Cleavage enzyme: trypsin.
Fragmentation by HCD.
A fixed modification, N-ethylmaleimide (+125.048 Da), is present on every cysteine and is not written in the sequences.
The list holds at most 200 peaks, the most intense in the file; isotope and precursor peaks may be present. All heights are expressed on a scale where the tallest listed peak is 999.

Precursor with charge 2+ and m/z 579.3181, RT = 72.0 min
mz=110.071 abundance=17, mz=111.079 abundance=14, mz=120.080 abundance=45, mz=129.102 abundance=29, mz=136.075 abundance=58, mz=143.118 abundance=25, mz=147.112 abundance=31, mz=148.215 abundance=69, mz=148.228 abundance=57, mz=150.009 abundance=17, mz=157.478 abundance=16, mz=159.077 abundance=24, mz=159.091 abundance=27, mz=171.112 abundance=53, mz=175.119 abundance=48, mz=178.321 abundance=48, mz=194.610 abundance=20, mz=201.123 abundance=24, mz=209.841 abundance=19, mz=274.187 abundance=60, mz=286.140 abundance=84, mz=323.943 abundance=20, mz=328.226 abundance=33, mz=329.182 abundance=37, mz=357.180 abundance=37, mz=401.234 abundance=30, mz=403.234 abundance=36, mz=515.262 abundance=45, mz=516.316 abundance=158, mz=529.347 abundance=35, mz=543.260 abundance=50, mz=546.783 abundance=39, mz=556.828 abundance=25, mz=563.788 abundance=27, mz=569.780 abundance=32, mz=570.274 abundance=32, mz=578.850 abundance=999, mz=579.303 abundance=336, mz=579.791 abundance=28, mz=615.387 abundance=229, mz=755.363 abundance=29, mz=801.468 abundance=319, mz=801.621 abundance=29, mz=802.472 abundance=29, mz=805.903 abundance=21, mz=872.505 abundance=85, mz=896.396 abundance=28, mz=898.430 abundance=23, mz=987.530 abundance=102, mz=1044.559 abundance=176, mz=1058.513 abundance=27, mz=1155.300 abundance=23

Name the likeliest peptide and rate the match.
LGDAWVLEVR
Confidence: firm, 99%

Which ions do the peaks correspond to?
[(175.12, "y(1)"), (274.19, "y(2)"), (403.23, "y(3)"), (516.32, "y(4)"), (615.39, "y(5)"), (801.47, "y(6)"), (401.23, "y(6)++"), (872.51, "y(7)"), (987.53, "y(8)"), (1044.56, "y(9)"), (171.11, "b(2)"), (286.14, "b(3)"), (357.18, "b(4)"), (543.26, "b(5)"), (143.12, "a(2)"), (329.18, "a(4)"), (515.26, "a(5)"), (159.09, "immonium W"), (802.47, "y(6) 13C")]

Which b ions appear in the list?
b2, b3, b4 and b5.

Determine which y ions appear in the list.
y1, y2, y3, y4, y5, y6, y7, y8 and y9.

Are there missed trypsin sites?
None present.

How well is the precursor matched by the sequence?
The mass error is -2.1 ppm, as the calculated m/z is 579.3193.